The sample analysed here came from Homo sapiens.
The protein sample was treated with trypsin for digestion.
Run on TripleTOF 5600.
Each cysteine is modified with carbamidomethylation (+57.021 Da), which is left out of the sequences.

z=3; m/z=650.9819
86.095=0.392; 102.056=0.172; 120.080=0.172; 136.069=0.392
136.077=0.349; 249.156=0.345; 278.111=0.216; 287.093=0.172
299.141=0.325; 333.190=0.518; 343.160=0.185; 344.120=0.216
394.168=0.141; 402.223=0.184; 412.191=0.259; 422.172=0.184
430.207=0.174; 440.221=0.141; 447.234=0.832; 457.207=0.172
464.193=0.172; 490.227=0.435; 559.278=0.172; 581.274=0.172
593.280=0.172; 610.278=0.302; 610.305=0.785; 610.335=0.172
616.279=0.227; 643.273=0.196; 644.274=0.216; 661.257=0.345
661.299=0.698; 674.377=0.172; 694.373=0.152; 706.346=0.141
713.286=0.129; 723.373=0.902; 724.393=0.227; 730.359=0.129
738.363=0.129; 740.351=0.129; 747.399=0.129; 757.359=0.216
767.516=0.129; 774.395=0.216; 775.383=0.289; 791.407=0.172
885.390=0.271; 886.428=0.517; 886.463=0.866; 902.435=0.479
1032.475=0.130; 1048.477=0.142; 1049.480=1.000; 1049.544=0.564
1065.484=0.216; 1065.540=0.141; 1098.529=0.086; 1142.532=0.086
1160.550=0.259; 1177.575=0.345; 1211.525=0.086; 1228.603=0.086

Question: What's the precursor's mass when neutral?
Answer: In daltons, 1949.924, from (m/z − 1.00728) × 3.

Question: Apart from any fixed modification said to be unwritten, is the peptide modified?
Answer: No, there is none to report.

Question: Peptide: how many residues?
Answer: A total of 16 residues.

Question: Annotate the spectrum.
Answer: 333.190 y(2), 447.234 y(3), 610.305 y(4), 723.373 y(5), 886.463 y(6), 1177.575 y(8), 490.227 b(5), 661.299 b(7), 902.435 b(9), 1065.484 b(10), 430.207 y(3)-NH3, 593.280 y(4)-NH3, 706.346 y(5)-NH3, 1032.475 y(7)-NH3, 1160.550 y(8)-NH3, 643.273 b(7)-H2O, 644.274 b(7)-NH3, 757.359 b(8)-NH3, 1048.477 b(10)-NH3, 1211.525 b(11)-NH3, 278.111 int YN, 343.160 int GIGD, 344.120 int GDGN, 464.193 int YNW, 86.095 L/I immonium, 120.080 F immonium, 136.077 Y immonium

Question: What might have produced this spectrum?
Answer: FGIGDGNLQYYLYNWK (99%)

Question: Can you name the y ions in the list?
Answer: y2, y3, y4, y5, y6 and y8.

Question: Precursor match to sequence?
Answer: theoretical_mz=650.9843; error=-3.8 ppm.

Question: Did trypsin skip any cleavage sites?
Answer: Missed cleavages: none.